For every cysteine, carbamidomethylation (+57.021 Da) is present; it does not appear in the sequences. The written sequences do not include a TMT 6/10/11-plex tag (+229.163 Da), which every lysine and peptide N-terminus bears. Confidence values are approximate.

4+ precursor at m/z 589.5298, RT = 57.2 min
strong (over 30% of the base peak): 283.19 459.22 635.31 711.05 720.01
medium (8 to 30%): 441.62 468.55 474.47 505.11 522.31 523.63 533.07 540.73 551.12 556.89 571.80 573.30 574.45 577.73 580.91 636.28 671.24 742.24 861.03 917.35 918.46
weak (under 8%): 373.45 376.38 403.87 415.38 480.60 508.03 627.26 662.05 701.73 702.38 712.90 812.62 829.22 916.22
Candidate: EYIPGQPPLSQSSDSS[Phospho]PTR
Estimated confidence: leaning, 80%
Lower-ranked matches: EYIPGQPPLSQSSDS[Phospho]SPTR (doubtful, 10%)
Taxon: Homo sapiens
Measured neutral mass: 2354.090 Da
Peak identities (best match): 720.01 (y13++), 635.31 (b3), 917.35 (y17++ or b6), 636.28 (b3 iso1), 742.24 (y6), 671.24 (y12++), 861.03 (y16++), 522.31 (b2), 627.26 (y5), 415.38 (y7++), 916.22 (y8), 829.22 (y7)

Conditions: This sample is of Homo sapiens origin. The protein sample was treated with trypsin for digestion. Note that the data were acquired on Orbitrap Fusion Lumos with CID fragmentation. Fragment masses are of low resolution, good to about 0.5 m/z.